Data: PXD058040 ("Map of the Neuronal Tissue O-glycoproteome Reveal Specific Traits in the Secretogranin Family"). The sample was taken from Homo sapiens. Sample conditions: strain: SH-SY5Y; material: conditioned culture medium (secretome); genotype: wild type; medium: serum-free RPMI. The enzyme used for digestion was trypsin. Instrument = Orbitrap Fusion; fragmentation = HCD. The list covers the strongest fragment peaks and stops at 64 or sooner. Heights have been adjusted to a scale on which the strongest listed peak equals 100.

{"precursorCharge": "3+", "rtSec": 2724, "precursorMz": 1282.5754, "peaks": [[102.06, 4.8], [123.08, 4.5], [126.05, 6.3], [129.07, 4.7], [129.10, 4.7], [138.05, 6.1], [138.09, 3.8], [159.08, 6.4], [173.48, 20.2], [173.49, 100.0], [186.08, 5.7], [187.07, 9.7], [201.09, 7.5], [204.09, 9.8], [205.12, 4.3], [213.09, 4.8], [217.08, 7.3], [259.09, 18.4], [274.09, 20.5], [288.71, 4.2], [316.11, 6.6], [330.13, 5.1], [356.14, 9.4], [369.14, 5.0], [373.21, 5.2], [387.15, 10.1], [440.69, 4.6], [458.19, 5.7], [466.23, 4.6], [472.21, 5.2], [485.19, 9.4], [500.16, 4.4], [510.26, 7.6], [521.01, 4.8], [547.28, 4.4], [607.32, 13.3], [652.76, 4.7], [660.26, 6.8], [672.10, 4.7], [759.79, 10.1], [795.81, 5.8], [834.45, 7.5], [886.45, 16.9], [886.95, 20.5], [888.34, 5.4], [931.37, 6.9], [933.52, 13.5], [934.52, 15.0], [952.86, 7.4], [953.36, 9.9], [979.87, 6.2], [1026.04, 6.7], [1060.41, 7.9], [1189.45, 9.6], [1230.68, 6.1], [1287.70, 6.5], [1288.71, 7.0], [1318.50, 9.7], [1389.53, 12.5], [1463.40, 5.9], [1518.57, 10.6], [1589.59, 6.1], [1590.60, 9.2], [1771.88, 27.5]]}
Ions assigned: 373.21 [y4]; 510.26 [y5 +H]; 607.32 [y6 +P]; 834.45 [y8 +LN]; 933.52 [y9 +V]; 1230.68 [y12 +PTV]; 1287.70 [y13 +G]; 1771.88 [y17]; 886.45 [y17++]; 931.37 [b7]; 1060.41 [b8 +E]; 1189.45 [b9 +E]; 1318.50 [b10 +E]; 1389.53 [b11 +A]; 1518.57 [b12 +E]; 759.79 [b12++]; 1589.59 [b13 +A]; 888.34 [b15++ +GE]; 952.86 [b16++ +E]; 979.87 [b17-NH3++]; 316.11 [GEE internal]; 330.13 [EEA internal]; 356.14 [PEE internal]; 387.15 [EAGE internal]; 485.19 [PEEE internal]; 102.06 [immonium E]; 886.95 [y17++ M+1]; 934.52 [y9 M+1]; 953.36 [b16++ M+1]; 1288.71 [y13 M+1]; 1590.60 [b13 M+1]
Candidate peptides:
* REEEEEEEEEAEAGEEAVPEEEGPTVVLNPHPSLG [confident, 99%]
Calculated mass: 3844.6923 Da | Bonds covered: 17 of 34 | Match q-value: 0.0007 | Protein match: Chromogranin-A (CHGA, P10645) | Species: Homo sapiens | Observed mass: 3844.704 Da | Stretches of unproven order: R1-E7, G14-E15, A17-V18, P19-E22, P24-V26, L28-N29, P32-G35